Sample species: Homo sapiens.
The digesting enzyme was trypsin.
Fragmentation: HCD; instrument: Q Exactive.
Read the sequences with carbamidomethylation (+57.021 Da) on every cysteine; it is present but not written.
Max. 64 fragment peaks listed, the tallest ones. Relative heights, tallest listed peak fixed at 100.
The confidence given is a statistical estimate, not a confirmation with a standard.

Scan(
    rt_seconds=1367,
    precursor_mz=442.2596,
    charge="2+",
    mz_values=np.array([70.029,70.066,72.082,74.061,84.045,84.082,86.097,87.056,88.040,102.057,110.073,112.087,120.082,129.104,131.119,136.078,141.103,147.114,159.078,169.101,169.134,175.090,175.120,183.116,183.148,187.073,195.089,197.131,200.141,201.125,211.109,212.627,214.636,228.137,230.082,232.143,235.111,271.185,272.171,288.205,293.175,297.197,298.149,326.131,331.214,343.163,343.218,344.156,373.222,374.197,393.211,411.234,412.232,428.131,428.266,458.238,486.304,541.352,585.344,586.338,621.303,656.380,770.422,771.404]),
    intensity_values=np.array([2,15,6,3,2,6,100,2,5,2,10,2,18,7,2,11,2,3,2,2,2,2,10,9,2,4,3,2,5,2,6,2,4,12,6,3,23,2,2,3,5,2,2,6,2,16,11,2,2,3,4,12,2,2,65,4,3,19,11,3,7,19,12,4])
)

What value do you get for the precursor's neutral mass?
882.505 Da, i.e. (m/z − 1.00728) × 2.

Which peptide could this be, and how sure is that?
LNDLPVGR, probability 99%

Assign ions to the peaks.
175.12  y1
232.14  y2
331.21  y3
428.27  y4
214.64  y4^2+
541.35  y5
656.38  y6
770.42  y7
228.14  b2
343.16  b3
411.23  y4-17
211.11  b2-17
200.14  a2
169.13  internal PV-28
197.13  internal PV
230.08  internal ND
70.07  Imm-P
72.08  Imm-V
86.10  Imm-L/I
87.06  Imm-N
88.04  Imm-D
112.09  Imm-R-17

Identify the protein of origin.
Peroxiredoxin-4 (PRDX4, Q13162), residues 216 to 223.